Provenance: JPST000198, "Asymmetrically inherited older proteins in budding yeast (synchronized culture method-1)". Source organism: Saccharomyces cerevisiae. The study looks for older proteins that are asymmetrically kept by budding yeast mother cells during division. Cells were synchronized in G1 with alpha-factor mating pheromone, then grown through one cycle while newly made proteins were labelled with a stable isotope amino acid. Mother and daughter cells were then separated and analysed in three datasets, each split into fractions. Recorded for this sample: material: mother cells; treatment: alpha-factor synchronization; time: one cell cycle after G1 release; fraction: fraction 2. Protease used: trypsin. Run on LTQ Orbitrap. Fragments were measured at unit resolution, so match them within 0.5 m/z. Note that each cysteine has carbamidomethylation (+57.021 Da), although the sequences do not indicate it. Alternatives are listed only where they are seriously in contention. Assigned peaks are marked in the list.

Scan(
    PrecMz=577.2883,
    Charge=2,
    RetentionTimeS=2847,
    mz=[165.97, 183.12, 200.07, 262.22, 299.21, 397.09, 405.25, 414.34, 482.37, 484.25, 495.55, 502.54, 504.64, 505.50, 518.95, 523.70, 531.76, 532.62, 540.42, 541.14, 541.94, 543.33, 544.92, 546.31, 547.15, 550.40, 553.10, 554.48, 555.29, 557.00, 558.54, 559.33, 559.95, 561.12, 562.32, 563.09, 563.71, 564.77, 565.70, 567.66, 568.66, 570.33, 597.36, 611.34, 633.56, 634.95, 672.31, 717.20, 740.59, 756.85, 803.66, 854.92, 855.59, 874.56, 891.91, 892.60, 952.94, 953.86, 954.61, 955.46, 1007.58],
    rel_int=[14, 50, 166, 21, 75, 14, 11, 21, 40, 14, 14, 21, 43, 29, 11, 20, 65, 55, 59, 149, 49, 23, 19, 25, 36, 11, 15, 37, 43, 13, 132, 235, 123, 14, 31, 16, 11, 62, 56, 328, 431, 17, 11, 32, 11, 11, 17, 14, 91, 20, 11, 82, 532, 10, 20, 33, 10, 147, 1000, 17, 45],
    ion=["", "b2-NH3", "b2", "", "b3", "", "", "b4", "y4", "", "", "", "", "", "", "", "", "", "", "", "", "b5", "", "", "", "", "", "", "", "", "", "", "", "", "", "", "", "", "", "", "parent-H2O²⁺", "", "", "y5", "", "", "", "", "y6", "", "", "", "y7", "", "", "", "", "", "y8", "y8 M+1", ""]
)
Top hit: AQVDEETLDK[Label:13C(6)] - 99%
Modified residues: a heavy SILAC label on K10 | Elemental formula: C41[13C]6H78N12O21 | Theoretical neutral mass: 1152.5606 Da | Share of listed intensity explained: 52% | Backbone bonds with an ion: 5 of 9 | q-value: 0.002 | Protein's organism: Saccharomyces cerevisiae | Measured neutral mass: 1152.562 Da | Residues the ladder does not order: A1-Q2, T7-K10